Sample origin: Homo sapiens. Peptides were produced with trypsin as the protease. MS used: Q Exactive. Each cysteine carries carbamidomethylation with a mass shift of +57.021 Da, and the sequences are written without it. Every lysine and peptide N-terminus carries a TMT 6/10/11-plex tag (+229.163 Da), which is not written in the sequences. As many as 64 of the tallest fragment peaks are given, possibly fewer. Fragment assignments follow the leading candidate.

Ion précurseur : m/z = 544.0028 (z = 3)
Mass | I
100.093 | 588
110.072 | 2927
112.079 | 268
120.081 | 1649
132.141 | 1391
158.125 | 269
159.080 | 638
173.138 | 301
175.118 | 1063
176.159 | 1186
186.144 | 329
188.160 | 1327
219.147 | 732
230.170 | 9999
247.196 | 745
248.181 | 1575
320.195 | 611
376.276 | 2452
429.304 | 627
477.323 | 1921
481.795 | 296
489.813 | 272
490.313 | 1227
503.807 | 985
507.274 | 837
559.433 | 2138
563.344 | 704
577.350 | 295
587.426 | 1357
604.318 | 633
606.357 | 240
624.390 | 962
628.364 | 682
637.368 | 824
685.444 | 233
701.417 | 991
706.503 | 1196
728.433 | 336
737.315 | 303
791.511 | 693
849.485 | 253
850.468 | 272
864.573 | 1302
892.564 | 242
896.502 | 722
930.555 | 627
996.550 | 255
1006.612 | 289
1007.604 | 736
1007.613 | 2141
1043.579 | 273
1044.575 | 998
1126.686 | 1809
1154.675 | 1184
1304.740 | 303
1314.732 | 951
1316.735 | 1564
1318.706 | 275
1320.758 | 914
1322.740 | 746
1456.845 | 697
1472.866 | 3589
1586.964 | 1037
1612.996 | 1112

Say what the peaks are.
376.276 → y1 +K
477.323 → y2 +T
624.390 → y3 +F
896.502 → y6 +GTN
1043.579 → y7 +F
587.426 → b1 +K
791.511 → b3 +FG
892.564 → b4 +T
1006.612 → b5 +N
503.807 → b5(2+)
559.433 → a1
706.503 → a2
864.573 → a4
120.081 → F immonium
230.170 → intact tag

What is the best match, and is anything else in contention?
KFGTNFTK - 99%

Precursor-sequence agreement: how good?
The theoretical m/z is 544.0026, which gives an error of +0.4 ppm.

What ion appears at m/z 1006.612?
m/z 1006.612 is labelled b5, which refers to the first 5 residues (KFGTN), charge 1+.

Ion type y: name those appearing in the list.
y1, y2, y3, y6 and y7.